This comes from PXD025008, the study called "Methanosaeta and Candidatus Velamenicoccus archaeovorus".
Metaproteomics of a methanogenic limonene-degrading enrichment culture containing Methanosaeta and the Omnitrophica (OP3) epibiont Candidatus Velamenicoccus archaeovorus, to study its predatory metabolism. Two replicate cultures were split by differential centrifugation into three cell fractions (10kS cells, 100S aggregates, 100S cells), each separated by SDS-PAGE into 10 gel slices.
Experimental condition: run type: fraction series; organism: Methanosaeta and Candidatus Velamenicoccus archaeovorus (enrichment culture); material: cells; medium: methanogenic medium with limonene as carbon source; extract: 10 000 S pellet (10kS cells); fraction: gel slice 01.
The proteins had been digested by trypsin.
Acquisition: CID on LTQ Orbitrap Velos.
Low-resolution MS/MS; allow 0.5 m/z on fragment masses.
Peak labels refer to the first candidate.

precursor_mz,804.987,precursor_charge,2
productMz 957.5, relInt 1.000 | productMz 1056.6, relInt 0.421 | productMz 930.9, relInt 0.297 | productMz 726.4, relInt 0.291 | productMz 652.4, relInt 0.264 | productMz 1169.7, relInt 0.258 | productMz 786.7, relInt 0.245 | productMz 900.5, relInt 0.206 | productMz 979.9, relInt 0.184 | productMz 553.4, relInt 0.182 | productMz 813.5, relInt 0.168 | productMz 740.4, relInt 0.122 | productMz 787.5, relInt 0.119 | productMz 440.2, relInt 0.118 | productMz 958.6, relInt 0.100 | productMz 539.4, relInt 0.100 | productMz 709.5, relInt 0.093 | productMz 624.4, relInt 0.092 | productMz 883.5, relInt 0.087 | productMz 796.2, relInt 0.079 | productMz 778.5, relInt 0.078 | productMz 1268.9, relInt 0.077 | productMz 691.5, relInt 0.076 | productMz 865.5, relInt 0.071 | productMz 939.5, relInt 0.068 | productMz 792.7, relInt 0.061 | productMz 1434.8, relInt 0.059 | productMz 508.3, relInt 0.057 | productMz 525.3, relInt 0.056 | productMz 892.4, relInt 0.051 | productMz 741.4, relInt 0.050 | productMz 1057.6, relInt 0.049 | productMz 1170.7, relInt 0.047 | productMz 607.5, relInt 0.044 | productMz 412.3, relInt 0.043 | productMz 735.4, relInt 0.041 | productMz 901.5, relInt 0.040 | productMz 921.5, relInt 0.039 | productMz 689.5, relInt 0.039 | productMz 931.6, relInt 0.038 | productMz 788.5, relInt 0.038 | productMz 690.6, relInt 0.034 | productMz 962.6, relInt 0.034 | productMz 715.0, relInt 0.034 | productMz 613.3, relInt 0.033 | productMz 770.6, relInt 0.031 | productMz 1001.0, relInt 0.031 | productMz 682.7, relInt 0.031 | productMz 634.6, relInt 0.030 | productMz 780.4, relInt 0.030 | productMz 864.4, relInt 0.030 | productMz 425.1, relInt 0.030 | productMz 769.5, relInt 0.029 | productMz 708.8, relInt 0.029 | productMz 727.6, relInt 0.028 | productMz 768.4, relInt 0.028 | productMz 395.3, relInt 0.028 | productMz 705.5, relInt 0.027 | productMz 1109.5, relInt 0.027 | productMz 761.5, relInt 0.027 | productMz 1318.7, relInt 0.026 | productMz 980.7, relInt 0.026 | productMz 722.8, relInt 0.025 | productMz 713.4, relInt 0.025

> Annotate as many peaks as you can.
{"a5": 412.3, "b5": 440.2, "b6": 553.4, "a7": 624.4, "b7": 652.4, "b8": 709.5, "y6": 726.4, "y6 M+1": 727.6, "b9-18": 778.5, "y7": 813.5, "b10-18": 865.5, "b10": 883.5, "y8": 900.5, "y8 M+1": 901.5, "y9-18": 939.5, "y9": 957.5, "y9 M+1": 958.6, "b11-18": 962.6, "y10": 1056.6, "y10 M+1": 1057.6, "b12": 1109.5, "y11": 1169.7, "y11 M+1": 1170.7, "y12": 1268.9, "b15": 1434.8}

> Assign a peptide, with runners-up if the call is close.
LGGLVLVGSSPELLVR (0.99)

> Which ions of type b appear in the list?
b5, b6, b7, b8, b10, b12 and b15.

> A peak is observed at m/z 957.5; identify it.
The peak at m/z 957.5 is the ion y9, which here means the last 9 residues (GSSPELLVR), charge 1+.

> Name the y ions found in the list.
y6, y7, y8, y9, y10, y11 and y12.

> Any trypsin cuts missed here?
No site was missed.